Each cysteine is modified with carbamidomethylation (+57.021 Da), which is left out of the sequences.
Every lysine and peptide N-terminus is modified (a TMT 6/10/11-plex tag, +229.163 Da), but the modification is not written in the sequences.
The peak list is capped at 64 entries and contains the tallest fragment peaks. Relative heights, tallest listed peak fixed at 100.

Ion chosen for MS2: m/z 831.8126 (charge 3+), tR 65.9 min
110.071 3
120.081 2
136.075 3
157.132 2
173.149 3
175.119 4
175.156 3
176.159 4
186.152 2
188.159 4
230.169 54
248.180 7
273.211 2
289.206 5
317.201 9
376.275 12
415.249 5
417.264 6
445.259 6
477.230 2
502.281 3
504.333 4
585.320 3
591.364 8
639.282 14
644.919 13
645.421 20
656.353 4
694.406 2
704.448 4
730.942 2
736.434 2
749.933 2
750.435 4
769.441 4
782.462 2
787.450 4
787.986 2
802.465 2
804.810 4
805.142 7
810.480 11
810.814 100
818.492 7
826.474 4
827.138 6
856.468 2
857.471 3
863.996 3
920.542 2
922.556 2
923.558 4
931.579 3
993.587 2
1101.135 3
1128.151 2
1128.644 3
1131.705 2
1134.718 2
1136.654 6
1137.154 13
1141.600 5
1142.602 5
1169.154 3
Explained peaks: {"230.169": "intact tag", "289.206": "a1", "317.201": "b1", "376.275": "y1", "417.264": "a2", "445.259": "b2", "502.281": "b3", "504.333": "y2", "585.320": "b4-CH4SO", "591.364": "y3", "644.919": "y7 2+", "645.421": "y7 2+ isotope", "656.353": "b5-CH4SO", "704.448": "y4", "730.942": "y9 2+", "769.441": "b6-CH4SO", "810.480": "precursor-CH4SO 3+", "818.492": "y5", "856.468": "b7-CH4SO", "931.579": "y6", "1141.600": "b10-CH4SO", "1142.602": "b10-CH4SO isotope"}
Ranked matches: {"SQGM[Oxidation]ALSLGDKINLSQK": "very strong, 99%"}
PTMs: oxidation on M4
Formula: C99[13C]12H192N25[15N]3O33S
Precursor mass error: -3.3 ppm
Intensity explained: 43%
Organism: Mus musculus
Observed mass: 2492.416 Da
Residues the ladder does not order: M4-L8, G9-D10

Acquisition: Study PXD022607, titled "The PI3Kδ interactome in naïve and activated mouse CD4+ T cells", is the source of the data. Material from Mus musculus was analysed. Conditions of this sample: material: CD4+ T cell blasts; extract: streptavidin affinity purification; mixed: p110δ-AviTag vs control pull-down, unstimulated vs TCR-stimulated. The proteins had been digested by trypsin. Which instrument and fragmentation? Q Exactive Plus and HCD.